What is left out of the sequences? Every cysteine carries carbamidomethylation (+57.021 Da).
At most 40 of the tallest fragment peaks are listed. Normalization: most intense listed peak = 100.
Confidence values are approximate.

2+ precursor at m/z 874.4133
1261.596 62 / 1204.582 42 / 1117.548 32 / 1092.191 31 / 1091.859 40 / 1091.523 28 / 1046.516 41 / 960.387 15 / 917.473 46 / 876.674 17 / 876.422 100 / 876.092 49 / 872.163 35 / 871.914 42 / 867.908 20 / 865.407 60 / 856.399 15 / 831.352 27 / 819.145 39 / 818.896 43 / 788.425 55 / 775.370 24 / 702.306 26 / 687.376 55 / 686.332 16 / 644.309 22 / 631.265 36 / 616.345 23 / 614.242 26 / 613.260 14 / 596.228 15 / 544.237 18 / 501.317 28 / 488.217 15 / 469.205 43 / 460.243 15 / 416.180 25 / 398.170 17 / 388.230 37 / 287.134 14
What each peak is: 388.230 (y(3) +NVR), 501.317 (y(4) +I), 616.345 (y(5) +D), 687.376 (y(6) +A), 788.425 (y(7) +T), 917.473 (y(8) +E), 1046.516 (y(9) +E), 1117.548 (y(10) +A), 1204.582 (y(11) +S), 1261.596 (y(12) +G), 416.180 (b(4)), 544.237 (b(6) +AG), 631.265 (b(7) +S), 702.306 (b(8) +A), 831.352 (b(9) +E), 960.387 (b(10) +E), 398.170 (b(4)-18), 469.205 (b(5)-18), 613.260 (b(7)-18), 614.242 (b(7)-17), 287.134 (a(3)), 865.407 (parent-18^2+)
Interpretation: AENTAGSAEETADINVR
Confidence: very strong, 99%
Modified residues: none
Share of listed intensity explained: 57%
Neutral mass: 1746.812 Da
Residues whose order the peaks leave open: A1-T4, N15-R17

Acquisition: Sample from Adineta vaga. Sample details: material: whole animal soluble protein extract. The protein sample was treated with trypsin for digestion. Instrument of acquisition: timsTOF Pro.